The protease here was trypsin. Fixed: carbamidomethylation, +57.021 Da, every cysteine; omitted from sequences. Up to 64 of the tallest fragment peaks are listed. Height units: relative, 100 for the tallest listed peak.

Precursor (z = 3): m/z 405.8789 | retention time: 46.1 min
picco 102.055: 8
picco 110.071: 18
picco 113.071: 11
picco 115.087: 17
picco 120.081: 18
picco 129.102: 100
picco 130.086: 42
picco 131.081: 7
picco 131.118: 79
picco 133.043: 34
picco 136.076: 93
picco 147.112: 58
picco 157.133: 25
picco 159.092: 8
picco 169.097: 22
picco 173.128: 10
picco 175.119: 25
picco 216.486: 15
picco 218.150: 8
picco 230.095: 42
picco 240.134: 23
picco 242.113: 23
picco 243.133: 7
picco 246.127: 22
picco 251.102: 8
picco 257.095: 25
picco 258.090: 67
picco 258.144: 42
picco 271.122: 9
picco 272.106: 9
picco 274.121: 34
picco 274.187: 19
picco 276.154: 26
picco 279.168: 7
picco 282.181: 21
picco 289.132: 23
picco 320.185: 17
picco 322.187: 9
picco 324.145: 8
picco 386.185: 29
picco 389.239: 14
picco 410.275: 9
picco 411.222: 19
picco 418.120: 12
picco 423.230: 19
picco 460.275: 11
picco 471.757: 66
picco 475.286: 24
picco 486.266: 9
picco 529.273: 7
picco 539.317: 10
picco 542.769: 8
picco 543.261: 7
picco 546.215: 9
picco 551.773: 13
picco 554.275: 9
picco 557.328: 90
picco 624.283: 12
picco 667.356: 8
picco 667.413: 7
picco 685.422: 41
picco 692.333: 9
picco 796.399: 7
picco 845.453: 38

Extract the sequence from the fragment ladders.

The precursor, m/z 405.8789 with charge state 3+, has neutral mass 1214.615 Da.

Here is the y series, read from the C-terminus and starting from water plus a proton (19.018):
y1 147.112: +128.094 = K
y2 276.154: +129.042 = E
y3 389.239: +113.085 = L/I
y4 460.275: +71.036 = A
y5 557.328: +97.053 = P
y6 685.422: +128.094 = K
y7 845.453: +160.031 = C(+57.02)
From the last y ion to the whole peptide (MH+): 370.17 = a gap, left open

The steps fix <370.17>CKPALEK, where a mass stands for residues that they leave open. I and L are not distinguished.

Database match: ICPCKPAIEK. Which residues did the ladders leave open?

- IC(cam)P: calculated 370.167, observed 370.17
Peptide mass: 1214.615 Da (calculated).

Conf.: firm
Annotated peaks:
y1-H2O	129.102
y5	557.328
y8++	471.757
y1	147.112
y2-H2O	258.144
y1-NH3	130.086
y6	685.422
y7	845.453
b2	274.121
imm C(cam)	133.043
internal PCK	386.185
y2	276.154
a2	246.127
internal PAI	282.181
internal PAIE	411.222
y7++	423.230
y3	389.239
y9++	551.773
internal CPC	418.120
y4	460.275
y5-H2O	539.317
internal PCKPA	554.275
internal CPCK	546.215
internal KPAI	410.275
internal PCKPAI	667.356
imm E	102.055
y9-H2O++	542.769
y9-NH3++	543.261
y5++	279.168
y6-H2O	667.413